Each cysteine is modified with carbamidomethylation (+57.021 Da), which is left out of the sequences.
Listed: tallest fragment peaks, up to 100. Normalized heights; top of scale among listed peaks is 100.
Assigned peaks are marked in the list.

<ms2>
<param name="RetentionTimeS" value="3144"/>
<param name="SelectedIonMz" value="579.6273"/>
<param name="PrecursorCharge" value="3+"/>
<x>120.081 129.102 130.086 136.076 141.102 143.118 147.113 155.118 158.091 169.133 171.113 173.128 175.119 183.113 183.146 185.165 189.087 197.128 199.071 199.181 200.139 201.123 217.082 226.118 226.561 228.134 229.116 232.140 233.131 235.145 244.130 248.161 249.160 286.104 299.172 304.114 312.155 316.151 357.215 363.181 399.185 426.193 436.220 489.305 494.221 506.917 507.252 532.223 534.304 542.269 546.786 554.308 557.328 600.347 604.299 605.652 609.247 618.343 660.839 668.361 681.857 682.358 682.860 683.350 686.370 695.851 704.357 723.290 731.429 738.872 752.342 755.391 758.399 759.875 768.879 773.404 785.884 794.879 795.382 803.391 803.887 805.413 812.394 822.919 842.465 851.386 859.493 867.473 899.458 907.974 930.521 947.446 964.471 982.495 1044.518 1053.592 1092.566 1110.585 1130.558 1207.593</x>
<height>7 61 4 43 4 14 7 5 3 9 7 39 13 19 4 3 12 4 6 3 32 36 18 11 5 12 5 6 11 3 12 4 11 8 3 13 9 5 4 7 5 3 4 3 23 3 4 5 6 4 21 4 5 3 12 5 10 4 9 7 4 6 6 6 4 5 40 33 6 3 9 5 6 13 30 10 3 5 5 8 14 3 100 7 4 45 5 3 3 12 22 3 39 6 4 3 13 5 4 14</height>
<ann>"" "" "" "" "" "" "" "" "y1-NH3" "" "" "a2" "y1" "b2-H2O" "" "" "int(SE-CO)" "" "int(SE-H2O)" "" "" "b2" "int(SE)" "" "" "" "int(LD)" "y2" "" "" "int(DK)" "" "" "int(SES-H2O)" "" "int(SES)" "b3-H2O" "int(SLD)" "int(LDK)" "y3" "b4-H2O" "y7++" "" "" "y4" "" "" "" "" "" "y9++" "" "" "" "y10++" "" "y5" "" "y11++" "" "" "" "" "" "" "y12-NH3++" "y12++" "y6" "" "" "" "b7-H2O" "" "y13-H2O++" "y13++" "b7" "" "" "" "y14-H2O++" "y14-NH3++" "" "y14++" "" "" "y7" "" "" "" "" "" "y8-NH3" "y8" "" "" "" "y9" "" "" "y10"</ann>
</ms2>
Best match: ISESLDKLKNDMMGR
Assignment confidence: high
PTMs: none | Monoisotopic mass: 1735.8597 Da | Cleavages seen: 14 of 14 | Protein: S-layer protein (Ferpe_0956, H9UC23) | Observed mass: 1735.860 Da | Residues the ladder does not order: none
Likely co-fragmented peptide: NIAQLETQLK, charge 2, m/z 579.33; its peaks: 147.113 is y1, 228.134 is b2, 299.172 is b3, 489.305 is y4, 618.343 is y5, 731.429 is y6, 859.493 is y7, 930.521 is y8

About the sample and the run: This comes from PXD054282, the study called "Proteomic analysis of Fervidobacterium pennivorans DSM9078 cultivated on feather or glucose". The sample was prepared from Fervidobacterium pennivorans DSM 9078. Protease for the digest: trypsin. Mass spectrometer: Orbitrap Exploris 480.